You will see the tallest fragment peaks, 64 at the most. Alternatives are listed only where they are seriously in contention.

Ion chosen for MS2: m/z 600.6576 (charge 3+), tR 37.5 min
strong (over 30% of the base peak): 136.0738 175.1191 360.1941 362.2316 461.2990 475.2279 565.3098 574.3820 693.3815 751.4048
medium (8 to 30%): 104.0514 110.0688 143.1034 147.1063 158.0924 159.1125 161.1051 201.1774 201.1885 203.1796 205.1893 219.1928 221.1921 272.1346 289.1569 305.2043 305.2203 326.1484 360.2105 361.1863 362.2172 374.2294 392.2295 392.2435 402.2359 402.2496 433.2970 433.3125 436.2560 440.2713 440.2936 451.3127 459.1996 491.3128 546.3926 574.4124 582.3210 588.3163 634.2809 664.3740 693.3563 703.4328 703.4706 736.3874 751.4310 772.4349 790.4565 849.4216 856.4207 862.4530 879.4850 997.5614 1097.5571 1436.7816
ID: (+304.21)-GVLESMQSVYLNR - 99%
Modifications: an iTRAQ 8-plex tag on the N-terminus | Molecular formula: C71[13C]7H130N21[15N]O24S | Share of listed intensity explained: 45% | Backbone bonds with an ion: 12 of 12 | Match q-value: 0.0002 | Protein match: 2-oxoadipate dioxygenase/decarboxylase (Ahy_A05g025738, A0A445D9A5) | Neutral mass: 1798.951 Da | Residues whose order the peaks leave open: none
Peak labels: {"y1": 175.1191, "y2": 289.1569, "y3": 402.2496, "y4": 565.3098, "y5": 664.3740, "y6": 751.4048, "y7": 879.4850, "y9": 1097.5571, "b1": 362.2316, "b2": 461.2990, "b3": 574.3820, "b4": 703.4328, "b5": 790.4565, "y1-NH3": 158.0924, "y2-NH3": 272.1346, "y7-NH3": 862.4530, "b5-H2O": 772.4349, "a2": 433.3125, "a3": 546.3926, "Imm-M": 104.0514, "Imm-Y": 136.0738}

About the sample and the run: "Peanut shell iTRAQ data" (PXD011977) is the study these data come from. Species of origin: Arachis hypogaea. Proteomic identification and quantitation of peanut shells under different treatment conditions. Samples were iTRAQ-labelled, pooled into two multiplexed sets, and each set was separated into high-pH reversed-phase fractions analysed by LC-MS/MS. The sample: run type: fraction series; material: shell; extract: high-pH reversed-phase peptide fraction; itraq channels: mixed treatment conditions. The proteins were cleaved with trypsin. For these measurements the instrument was TripleTOF 5600.